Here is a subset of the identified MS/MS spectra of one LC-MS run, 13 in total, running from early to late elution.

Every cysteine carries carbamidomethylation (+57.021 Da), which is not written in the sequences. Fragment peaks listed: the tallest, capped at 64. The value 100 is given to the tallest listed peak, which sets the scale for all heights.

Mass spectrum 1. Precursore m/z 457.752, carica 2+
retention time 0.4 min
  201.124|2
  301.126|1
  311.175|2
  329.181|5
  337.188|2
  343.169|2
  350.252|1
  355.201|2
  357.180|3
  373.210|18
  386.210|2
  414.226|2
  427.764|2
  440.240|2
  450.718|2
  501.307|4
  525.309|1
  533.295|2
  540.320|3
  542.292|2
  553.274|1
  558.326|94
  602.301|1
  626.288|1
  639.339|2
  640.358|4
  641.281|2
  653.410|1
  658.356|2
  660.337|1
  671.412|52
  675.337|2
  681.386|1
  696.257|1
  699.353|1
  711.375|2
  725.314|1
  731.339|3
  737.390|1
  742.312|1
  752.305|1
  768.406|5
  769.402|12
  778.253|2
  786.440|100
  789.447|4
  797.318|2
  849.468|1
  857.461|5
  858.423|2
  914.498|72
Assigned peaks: y7 (786.440), y5 (558.326), prec (914.498), y6 (671.412), y3 (373.210), y7-NH3 (769.402), a4 (329.181), y8 (857.461), y4 (501.307), y5-H2O (540.320), b4 (357.180), b7 (639.339), y3-H2O (355.201), b6 (542.292), b7-H2O 2+ (311.175), y6-H2O (653.410)
Putative IDs: {"GADIGKPEK": "99%"}
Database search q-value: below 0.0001 | Order not fixed by the main ion series: E8-K9

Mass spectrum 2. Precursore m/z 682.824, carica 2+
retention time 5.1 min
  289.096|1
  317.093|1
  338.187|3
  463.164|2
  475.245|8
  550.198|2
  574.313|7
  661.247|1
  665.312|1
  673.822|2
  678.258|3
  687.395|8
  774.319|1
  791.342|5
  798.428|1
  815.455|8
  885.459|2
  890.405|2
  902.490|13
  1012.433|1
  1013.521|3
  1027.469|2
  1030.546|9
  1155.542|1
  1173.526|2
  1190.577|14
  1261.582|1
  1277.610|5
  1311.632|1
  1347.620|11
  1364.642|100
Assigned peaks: prec (1364.642), y9 (1190.577), y7 (902.490), y8 (1030.546), y3 (475.245), y6 (815.455), y5 (687.395), y4 (574.313), y10 (1277.610), b7 (791.342), b6 (678.258), y8-NH3 (1013.521), y2 (338.187), b4 (463.164), prec-H2O 2+ (673.822), y7-NH3 (885.459), b10-NH3 (1173.526), b8 (890.405), b5 (550.198), b9 (1027.469), b3-H2O (317.093), b7-NH3 (774.319), y6-NH3 (798.428), int CQ (289.096)
Putative IDs: {"SSCQSQLVHYR": "99%"}
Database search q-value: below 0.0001 | Order not fixed by the main ion series: Y10-R11

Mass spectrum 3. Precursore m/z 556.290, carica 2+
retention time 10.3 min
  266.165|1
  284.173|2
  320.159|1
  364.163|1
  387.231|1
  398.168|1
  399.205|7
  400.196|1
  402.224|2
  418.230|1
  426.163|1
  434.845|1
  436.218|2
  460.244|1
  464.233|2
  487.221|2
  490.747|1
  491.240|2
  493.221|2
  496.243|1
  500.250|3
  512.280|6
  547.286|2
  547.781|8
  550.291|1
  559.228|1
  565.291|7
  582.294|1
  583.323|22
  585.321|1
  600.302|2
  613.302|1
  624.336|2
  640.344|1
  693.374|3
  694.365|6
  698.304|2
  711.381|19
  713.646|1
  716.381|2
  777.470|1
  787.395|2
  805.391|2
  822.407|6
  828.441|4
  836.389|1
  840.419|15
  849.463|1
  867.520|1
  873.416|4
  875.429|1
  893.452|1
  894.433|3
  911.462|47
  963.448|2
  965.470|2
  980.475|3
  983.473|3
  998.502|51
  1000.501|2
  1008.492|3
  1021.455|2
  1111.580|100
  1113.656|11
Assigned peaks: prec (1111.580), y9 (998.502), y8 (911.462), y5 (583.323), y6 (711.381), y7 (840.419), prec-NH3 2+ (547.781), y3 (399.205), y7-H2O (822.407), y4 (512.280), y6-H2O (693.374), y9-H2O (980.475), y8-NH3 (894.433), y2 (284.173), y9-NH3 2+ (491.240), b6 (600.302), b9 (965.470), prec-H2O 2+ (547.286), y9-H2O 2+ (490.747), y8-H2O (893.452), b6-H2O (582.294)
Putative IDs: {"LSAEQALDHK": "99%"}
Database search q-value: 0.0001 | Order not fixed by the main ion series: none

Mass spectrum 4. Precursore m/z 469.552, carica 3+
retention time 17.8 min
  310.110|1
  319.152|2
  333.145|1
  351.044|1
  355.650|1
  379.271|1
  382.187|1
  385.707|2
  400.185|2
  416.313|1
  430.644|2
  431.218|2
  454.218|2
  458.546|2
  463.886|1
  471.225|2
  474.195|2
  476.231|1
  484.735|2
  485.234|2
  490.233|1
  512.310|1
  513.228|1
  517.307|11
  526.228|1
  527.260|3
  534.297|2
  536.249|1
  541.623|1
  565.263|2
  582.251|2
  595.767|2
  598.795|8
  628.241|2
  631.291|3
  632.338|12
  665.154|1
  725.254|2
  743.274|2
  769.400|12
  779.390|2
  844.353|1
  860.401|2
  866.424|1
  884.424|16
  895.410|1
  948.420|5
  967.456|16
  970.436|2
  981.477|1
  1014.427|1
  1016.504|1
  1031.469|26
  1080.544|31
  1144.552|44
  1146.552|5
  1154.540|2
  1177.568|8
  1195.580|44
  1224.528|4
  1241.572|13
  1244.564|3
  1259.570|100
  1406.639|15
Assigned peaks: y10 (1259.570), y9 (1144.552), y10-CH4SO (1195.580), y9-CH4SO (1080.544), y8 (1031.469), y8-CH4SO (967.456), y7 (884.424), prec (1406.639), y10-H2O (1241.572), y5 (632.338), y6 (769.400), y4 (517.307), y9 3+ (382.187), y7-H2O (866.424), y8-NH3 (1014.427)
Putative IDs: {"FDLM[Oxidation]DHDTLQR": "99%"}
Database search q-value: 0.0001 | Order not fixed by the main ion series: T8-R11

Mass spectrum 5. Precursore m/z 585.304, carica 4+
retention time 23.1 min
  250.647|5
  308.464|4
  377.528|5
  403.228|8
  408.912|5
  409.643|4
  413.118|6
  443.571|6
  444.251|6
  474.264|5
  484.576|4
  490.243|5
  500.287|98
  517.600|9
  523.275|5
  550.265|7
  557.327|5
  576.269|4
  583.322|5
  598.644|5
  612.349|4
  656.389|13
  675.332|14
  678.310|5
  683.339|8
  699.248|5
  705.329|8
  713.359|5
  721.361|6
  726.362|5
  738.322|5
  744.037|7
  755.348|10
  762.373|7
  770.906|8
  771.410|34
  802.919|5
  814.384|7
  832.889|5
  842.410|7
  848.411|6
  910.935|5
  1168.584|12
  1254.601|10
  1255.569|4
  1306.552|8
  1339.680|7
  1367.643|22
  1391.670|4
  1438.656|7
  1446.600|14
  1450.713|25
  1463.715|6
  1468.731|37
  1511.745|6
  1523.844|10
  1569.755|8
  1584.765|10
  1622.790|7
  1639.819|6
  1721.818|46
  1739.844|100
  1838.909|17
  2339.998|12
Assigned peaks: b16 (1739.844), y4 (500.287), b16-H2O (1721.818), b13 (1468.731), y7 (771.410), b13-H2O (1450.713), b12 (1367.643), b17 (1838.909), b12-H2O 2+ (675.332), y6 (656.389), b6 (755.348), b11 (1254.601), y3 (403.228), a12 (1339.680), b17-H2O 2+ (910.935), b14 3+ (523.275), b13-NH3 2+ (726.362), y4 2+ (250.647), b6-NH3 (738.322), b13 3+ (490.243), b15-H2O 2+ (832.889)
Putative IDs: {"QFHDLNKGDQALTVDGVPVER": "90%"}
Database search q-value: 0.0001 | Order not fixed by the main ion series: Q1-N6, K7-A11, V19-R21

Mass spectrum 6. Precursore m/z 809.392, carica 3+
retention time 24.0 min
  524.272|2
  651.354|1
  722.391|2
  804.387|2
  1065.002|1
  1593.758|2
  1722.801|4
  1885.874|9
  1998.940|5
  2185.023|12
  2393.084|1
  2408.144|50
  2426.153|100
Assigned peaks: prec (2426.153), y18 (2185.023), y15 (1885.874), y16 (1998.940), y14 (1722.801), y13 (1593.758), y6 (722.391), b5-NH3 (524.272), y5 (651.354)
Putative IDs: {"QIGEIYEQQDNKEEALEAYR": "90%"}
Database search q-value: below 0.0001 | Order not fixed by the main ion series: Q1-I2, G3-E4, Q8-E14, L16-R20

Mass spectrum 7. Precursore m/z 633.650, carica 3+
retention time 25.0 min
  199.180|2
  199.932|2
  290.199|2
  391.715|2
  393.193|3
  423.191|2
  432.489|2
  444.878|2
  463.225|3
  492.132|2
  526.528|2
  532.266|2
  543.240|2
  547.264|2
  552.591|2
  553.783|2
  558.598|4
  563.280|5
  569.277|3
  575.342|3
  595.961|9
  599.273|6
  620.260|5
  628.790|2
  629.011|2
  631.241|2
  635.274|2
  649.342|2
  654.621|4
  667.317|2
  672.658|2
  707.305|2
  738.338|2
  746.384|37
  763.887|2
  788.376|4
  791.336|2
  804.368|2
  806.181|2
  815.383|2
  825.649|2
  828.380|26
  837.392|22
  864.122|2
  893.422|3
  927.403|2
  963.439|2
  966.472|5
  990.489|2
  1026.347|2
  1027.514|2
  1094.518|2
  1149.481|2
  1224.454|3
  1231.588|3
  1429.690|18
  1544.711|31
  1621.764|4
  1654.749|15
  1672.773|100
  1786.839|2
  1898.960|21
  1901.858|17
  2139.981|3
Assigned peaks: y15 (1672.773), y6 (746.384), y14 (1544.711), y15-NH3 2+ (828.380), y13 (1429.690), y15-H2O (1654.749), y16 3+ (595.961), y8 (966.472), y16 2+ (893.422), y11 (1231.588), a2 (199.180), b10 (990.489), y5 (649.342), y10 (1094.518)
Putative IDs: {"LIQDPTHGAGYPTRPEF": "99%"}
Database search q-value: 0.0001 | Order not fixed by the main ion series: P5-T6, G8-A9, T13-F17

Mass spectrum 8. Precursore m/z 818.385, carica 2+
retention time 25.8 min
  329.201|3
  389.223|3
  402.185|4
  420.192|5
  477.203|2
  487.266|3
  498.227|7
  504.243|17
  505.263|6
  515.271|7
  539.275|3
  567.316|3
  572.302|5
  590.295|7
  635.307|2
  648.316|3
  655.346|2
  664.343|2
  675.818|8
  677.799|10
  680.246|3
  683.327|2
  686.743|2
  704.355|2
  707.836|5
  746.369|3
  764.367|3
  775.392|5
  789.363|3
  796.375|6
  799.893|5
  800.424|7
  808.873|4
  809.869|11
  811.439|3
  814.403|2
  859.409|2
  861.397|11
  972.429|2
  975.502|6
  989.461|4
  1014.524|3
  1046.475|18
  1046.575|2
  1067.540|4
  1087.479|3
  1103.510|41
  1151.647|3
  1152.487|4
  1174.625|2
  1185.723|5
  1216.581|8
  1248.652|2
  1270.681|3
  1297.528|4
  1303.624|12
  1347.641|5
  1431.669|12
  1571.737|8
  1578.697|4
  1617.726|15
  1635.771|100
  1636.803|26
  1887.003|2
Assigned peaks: prec (1635.771), y10 (1103.510), y9 (1046.475), y4 (504.243), y13 (1431.669), y12 (1303.624), y7 (861.397), prec-NH3 2+ (809.869), y11 (1216.581), b6 (590.295), b5-H2O (515.271), y13-NH3 2+ (707.836), b4 (420.192), b4-H2O (402.185), y8 (989.461), y6 (746.369), y8-NH3 (972.429)
Putative IDs: {"GFQSLGGQDEIDVDR": "99%"}
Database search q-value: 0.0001 | Order not fixed by the main ion series: G1-F2, E10-I11, D12-R15

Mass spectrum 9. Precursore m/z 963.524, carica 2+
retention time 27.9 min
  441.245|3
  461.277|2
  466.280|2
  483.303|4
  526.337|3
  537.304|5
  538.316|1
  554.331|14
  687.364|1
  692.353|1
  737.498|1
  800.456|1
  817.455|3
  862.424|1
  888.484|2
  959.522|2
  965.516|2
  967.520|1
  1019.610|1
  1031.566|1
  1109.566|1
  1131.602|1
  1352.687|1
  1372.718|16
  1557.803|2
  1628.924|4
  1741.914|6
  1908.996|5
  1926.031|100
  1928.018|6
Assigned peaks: prec (1926.031), y15 (1372.718), b6 (554.331), y19 (1741.914), b6-NH3 (537.304), b5 (483.303), y8 (817.455), a6 (526.337), y9 (888.484), y4 (461.277), y10 (959.522), y17 (1557.803), b11 (967.520), b16 (1352.687), y12 (1131.602)
Putative IDs: {"LAIANAPGSTAAAGGELSLNK": "90%"}
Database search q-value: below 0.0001 | Order not fixed by the main ion series: L1-A2, I3-A4, P7-S9, T10-A11, G14-E16, S18-K21

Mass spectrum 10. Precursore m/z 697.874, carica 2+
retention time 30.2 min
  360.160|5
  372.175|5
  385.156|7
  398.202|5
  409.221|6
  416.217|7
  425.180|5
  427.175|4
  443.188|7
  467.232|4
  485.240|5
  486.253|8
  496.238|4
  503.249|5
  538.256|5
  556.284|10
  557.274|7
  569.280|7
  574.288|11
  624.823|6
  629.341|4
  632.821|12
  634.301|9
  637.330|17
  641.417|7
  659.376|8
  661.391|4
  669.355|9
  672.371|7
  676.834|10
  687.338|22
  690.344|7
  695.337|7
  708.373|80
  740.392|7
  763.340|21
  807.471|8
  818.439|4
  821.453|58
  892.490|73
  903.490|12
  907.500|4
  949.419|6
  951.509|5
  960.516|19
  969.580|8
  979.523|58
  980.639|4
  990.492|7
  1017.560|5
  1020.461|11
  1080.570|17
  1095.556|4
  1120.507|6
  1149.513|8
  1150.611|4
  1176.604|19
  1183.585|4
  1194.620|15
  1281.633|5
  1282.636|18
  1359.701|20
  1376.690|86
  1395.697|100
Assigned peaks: y6 (708.373), y8 (892.490), y9 (979.523), y7 (821.453), y11-H2O (1176.604), y10 (1080.570), y5 (637.330), y11 (1194.620), y12-NH3 2+ (632.821), b6 (574.288), b7-H2O (669.355), b8-H2O (740.392), b4 (416.217), y3 (409.221), y12 (1281.633), b5 (503.249), b4-H2O (398.202), b5-H2O (485.240)
Putative IDs: {"ISNTSAIAEVFSR": "99%"}
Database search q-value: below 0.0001 | Order not fixed by the main ion series: E9-V10, F11-R13

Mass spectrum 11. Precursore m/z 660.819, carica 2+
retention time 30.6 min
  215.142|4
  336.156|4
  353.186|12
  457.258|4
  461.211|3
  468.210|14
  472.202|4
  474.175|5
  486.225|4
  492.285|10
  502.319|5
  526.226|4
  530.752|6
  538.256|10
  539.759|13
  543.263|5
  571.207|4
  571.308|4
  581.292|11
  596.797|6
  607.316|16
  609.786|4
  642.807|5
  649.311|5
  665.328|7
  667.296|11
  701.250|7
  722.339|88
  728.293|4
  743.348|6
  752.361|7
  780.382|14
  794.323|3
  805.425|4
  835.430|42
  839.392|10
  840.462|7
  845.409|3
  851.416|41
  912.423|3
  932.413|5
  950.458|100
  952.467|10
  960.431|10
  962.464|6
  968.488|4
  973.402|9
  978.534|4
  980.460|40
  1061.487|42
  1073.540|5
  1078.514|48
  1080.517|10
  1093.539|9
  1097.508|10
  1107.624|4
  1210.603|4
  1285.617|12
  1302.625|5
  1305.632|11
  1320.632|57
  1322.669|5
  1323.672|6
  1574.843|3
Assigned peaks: y8 (950.458), y6 (722.339), y9 (1078.514), y9-NH3 (1061.487), y7 (835.430), y5 (607.316), b4-H2O (468.210), y9 2+ (539.759), b3-H2O (353.186), b5-H2O (581.292), y4 (492.285), y9-H2O 2+ (530.752), b4 (486.225), a2 (215.142), int DMLT (461.211)
Putative IDs: {"ELQDIDDMLTK": "99%"}
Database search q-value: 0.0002 | Order not fixed by the main ion series: E1-L2, M8-K11

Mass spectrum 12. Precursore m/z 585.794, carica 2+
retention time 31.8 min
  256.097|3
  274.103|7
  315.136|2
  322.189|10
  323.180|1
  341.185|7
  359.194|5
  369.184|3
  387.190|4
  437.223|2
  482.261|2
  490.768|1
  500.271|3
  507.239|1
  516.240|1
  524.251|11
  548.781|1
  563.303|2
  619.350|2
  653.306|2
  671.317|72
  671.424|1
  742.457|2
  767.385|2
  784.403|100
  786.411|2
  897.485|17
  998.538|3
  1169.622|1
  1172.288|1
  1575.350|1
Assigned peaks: y6 (784.403), y5 (671.317), y7 (897.485), y4 (524.251), y2 (322.189), b3 (274.103), a4 (359.194), b4 (387.190), y8 (998.538), b3-H2O (256.097), b5 (500.271), b4-H2O (369.184), y3 (437.223), y5-H2O (653.306), b5-H2O (482.261), y6-NH3 (767.385), y8-H2O 2+ (490.768), y9-NH3 2+ (548.781)
Putative IDs: {"GDTIIFSDFR": "99%"}
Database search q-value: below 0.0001 | Order not fixed by the main ion series: G1-D2, F9-R10

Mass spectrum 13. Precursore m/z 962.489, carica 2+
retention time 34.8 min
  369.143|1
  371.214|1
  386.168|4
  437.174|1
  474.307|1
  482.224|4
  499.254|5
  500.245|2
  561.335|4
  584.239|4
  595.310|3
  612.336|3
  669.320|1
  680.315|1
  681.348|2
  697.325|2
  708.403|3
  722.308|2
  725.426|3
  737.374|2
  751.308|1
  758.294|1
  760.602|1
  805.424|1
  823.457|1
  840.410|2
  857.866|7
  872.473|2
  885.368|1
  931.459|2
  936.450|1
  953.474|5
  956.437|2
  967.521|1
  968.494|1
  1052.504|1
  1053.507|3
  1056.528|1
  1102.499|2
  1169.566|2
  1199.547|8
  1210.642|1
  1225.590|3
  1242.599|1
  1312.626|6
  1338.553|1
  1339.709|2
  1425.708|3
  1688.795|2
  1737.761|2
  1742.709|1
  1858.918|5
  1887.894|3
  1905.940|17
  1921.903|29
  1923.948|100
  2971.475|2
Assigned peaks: prec (1923.948), y10 (1199.547), y11 (1312.626), prec-H2O 2+ (953.474), b5 (499.254), b5-NH3 (482.224), y5 (561.335), b4 (386.168), y12 (1425.708), y6 (708.403), b7 (725.426), b6 (612.336), b6-NH3 (595.310), b10 (1102.499), y9 (1052.504), b4-NH3 (369.143), y4 (474.307), y7-NH3 (805.424)
Putative IDs: {"QAADIILM[Oxidation]DDNFSSIVR": "99%"}
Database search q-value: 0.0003 | Order not fixed by the main ion series: Q1-D4, S14-R17
Probable second peptide in the scan: M[Oxidation]STTFIGNSTAIQEMFK, charge 2, m/z 961.46; its peaks: b4 (437.174), b5 (584.239), b6 (697.325), y11 (1225.590)

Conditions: Sample source (organism): Phytophthora nicotianae. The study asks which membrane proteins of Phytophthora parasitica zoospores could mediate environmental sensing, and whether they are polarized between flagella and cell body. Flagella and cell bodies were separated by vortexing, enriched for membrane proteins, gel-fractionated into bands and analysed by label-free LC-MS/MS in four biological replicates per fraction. The sample: material: zoospore flagella membrane fraction; time: zoospore stage; medium: V8 liquid medium, then 2% water agar for 7 days, zoospores released in water; extract: membrane-enriched (Mem-PER), SDS-PAGE gel band in-gel tryptic digest. Proteolysis: trypsin. Measured on timsTOF Pro.